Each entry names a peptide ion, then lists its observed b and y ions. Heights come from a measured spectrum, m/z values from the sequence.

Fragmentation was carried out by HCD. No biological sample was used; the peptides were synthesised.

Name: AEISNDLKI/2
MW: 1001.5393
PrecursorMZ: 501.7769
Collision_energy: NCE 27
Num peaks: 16
132.102 8 y1
201.087 90 b2
260.197 21 y2
314.171 9 b3
373.281 12 y3
401.203 3 b4
401.737 14 y7(2+)
466.258 1 y8(2+)
488.308 4 y4
602.351 15 y5
630.273 6 b6
689.383 90 y6
743.357 2 b7
802.467 100 y7
871.452 1 b8
931.509 5 y8

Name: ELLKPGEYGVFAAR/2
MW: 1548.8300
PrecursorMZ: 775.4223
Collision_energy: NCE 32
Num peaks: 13
175.119 3 y1
243.134 26 b2
356.218 3 b3
464.262 2 y4
533.769 6 y10(2+)
597.817 10 y11(2+)
620.352 3 y6
783.415 6 y7
912.457 2 y8
969.479 6 y9
1066.532 100 y10
1194.627 6 y11
1307.711 2 y12

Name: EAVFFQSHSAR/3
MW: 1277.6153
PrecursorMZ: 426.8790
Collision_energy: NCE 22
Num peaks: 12
201.087 6 b2
279.143 3 y5(2+)
333.188 3 y3
343.172 11 y6(2+)
416.707 78 y7(2+)
470.247 3 y4
490.241 100 y8(2+)
539.775 20 y9(2+)
557.279 11 y5
575.294 3 y10(2+)
685.338 6 y6
832.406 2 y7

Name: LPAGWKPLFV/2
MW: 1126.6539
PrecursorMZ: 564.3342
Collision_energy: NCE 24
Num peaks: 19
118.086 5 y1
211.144 14 b2
265.155 13 y2
282.181 7 b3
339.203 2 b4
432.261 2 b8(2+)
475.292 6 y4
505.795 23 b9(2+)
507.792 100 y9(2+)
525.282 9 b5
603.386 5 y5
653.377 6 b6
750.430 2 b7
789.466 3 y6
846.487 13 y7
863.514 13 b8
917.524 29 y8
1010.582 8 b9
1014.577 8 y9

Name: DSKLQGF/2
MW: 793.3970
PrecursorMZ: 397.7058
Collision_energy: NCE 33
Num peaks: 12
166.086 100 y1
203.066 8 b2
223.108 41 y2
315.166 1 b6(2+)
331.161 7 b3
351.166 4 y3
444.245 12 b4
464.250 2 y4
572.304 4 b5
592.345 12 y5
629.325 4 b6
679.377 4 y6

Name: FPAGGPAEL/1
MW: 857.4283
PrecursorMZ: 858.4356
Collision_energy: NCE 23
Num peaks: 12
245.128 6 b2
261.145 3 y2
373.187 4 b4
429.234 33 y4
430.208 19 b5
486.256 13 y5
527.261 5 b6
543.277 25 y6
598.298 26 b7
614.314 14 y7
711.367 30 y8
727.341 100 b8

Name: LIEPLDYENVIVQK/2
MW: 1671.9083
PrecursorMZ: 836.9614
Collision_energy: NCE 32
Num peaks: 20
147.113 16 y1
227.175 100 b2
275.171 29 y2
356.218 18 b3
374.240 44 y3
453.271 3 b4
487.324 34 y4
566.355 1 b5
586.392 10 y5
659.356 67 y11(2+)
700.435 25 y6
723.877 3 y12(2+)
829.478 33 y7
992.541 38 y8
1107.568 64 y9
1186.599 2 b10
1220.652 22 y10
1299.683 2 b11
1317.705 82 y11
1446.747 16 y12

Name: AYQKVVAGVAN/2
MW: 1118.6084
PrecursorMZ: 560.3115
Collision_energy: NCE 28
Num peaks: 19
133.061 100 y1
204.098 93 y2
235.108 14 b2
360.188 10 y4
363.166 7 b3
409.232 10 b8(2+)
431.225 18 y5
443.261 4 y9(2+)
458.766 13 b9(2+)
491.261 6 b4
530.293 7 y6
590.330 20 b5
689.398 24 b6
757.457 9 y8
760.435 18 b7
817.457 45 b8
885.515 12 y9
916.525 61 b9
987.562 35 b10

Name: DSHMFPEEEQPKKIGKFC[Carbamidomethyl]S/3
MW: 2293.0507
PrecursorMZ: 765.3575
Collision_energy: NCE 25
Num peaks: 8
266.081 11 y2
340.125 56 b3
471.166 44 b4
532.800 22 y9(2+)
618.234 44 b5
838.919 100 y14(2+)
912.453 78 y15(2+)
977.974 56 y16(2+)

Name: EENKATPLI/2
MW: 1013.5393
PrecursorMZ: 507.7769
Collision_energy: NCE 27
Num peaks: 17
132.102 100 y1
245.186 20 y2
259.092 10 b2
337.161 2 b6(2+)
342.239 72 y3
373.135 2 b3
385.688 30 b7(2+)
442.230 8 b8(2+)
443.286 8 y4
501.230 3 b4
572.267 7 b5
642.419 3 y6
673.315 56 b6
756.461 24 y7
770.368 5 b7
883.452 48 b8
885.504 5 y8

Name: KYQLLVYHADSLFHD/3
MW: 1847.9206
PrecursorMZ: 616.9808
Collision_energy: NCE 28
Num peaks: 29
134.045 5 y1
271.104 79 y2
292.166 13 b2
418.172 14 y3
420.224 7 b3
471.209 42 y8(2+)
523.295 48 b8(2+)
531.256 5 y4
533.308 12 b4
552.741 27 y9(2+)
558.814 27 b9(2+)
602.275 14 y10(2+)
616.327 87 b10(2+)
618.288 18 y5
646.392 16 b5
658.817 16 y11(2+)
659.843 33 b11(2+)
715.359 26 y12(2+)
716.385 39 b12(2+)
733.315 41 y6
745.461 28 b6
779.388 51 y13(2+)
789.919 58 b13(2+)
804.352 71 y7
860.920 100 y14(2+)
908.524 45 b7
941.411 25 y8
1104.474 15 y9
1203.543 8 y10

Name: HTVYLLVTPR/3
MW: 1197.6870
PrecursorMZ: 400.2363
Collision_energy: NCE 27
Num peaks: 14
175.119 13 y1
187.113 2 y3(2+)
236.648 2 y4(2+)
239.114 17 b2
272.172 23 y2
293.190 2 y5(2+)
338.182 17 b3
373.219 58 y3
472.288 100 y4
501.246 51 b4
585.372 39 y5
614.330 52 b5
698.456 2 y6
727.414 15 b6

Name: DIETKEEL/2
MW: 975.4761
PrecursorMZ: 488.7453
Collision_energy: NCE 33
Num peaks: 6
132.102 55 y1
229.118 82 b2
358.161 9 b3
518.282 45 y4
619.330 64 y5
748.372 100 y6